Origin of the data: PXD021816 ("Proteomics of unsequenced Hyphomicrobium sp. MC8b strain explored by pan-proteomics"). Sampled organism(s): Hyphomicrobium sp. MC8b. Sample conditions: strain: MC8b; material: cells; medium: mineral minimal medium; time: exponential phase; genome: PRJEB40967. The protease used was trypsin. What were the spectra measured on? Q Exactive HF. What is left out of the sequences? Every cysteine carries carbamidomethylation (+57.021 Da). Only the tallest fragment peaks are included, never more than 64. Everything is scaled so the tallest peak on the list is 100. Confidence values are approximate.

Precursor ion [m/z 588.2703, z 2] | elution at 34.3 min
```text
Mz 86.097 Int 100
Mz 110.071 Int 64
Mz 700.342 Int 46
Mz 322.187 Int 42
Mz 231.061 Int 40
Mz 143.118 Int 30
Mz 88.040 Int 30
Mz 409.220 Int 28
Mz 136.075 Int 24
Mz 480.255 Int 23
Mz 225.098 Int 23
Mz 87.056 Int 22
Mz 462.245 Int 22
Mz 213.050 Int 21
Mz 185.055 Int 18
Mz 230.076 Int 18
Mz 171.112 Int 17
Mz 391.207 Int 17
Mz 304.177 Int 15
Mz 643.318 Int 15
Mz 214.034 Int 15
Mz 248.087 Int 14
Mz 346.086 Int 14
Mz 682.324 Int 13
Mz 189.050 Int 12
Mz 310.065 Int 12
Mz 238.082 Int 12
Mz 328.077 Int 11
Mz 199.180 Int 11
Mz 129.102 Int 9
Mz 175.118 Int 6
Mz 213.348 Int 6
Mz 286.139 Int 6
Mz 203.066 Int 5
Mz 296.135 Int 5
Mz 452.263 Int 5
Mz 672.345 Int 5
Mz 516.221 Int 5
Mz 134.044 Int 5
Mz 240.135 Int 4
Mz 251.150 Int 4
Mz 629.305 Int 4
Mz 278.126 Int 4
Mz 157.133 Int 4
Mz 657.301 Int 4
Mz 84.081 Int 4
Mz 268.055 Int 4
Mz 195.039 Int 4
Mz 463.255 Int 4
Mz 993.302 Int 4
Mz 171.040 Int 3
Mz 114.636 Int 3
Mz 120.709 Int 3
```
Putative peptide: ALHSAYGLDND
Conf.: almost certain
PTMs: none | Calculated monoisotopic mass: 1174.5255 Da | Precursor mass error: +0.5 ppm | Cleavages seen: 7 of 10 | Observed mass: 1174.526 Da | Order not shown by the fragments: A1-H3, L8-D9
Interpreted peaks:
ion	m/z
immonium L/I	86.097
immonium H	110.071
b(7)	700.342
b(3)	322.187
y(2)-NH3	231.061
int(GL-CO)	143.118
immonium D	88.040
b(4)	409.220
immonium Y	136.075
b(5)	480.255
int(HS)	225.098
immonium N	87.056
b(5)-H2O	462.245
y(2)-H2O	230.076
int(GL)	171.112
b(4)-H2O	391.207
b(3)-H2O	304.177
b(6)	643.318
y(2)	248.087
y(3)-NH3	346.086
b(7)-H2O	682.324
int(GLD)	286.139
int(HSA)	296.135
a(5)	452.263
a(7)	672.345
y(1)	134.044
int(LH)	251.150
int(HSA-H2O)	278.126
a(2)	157.133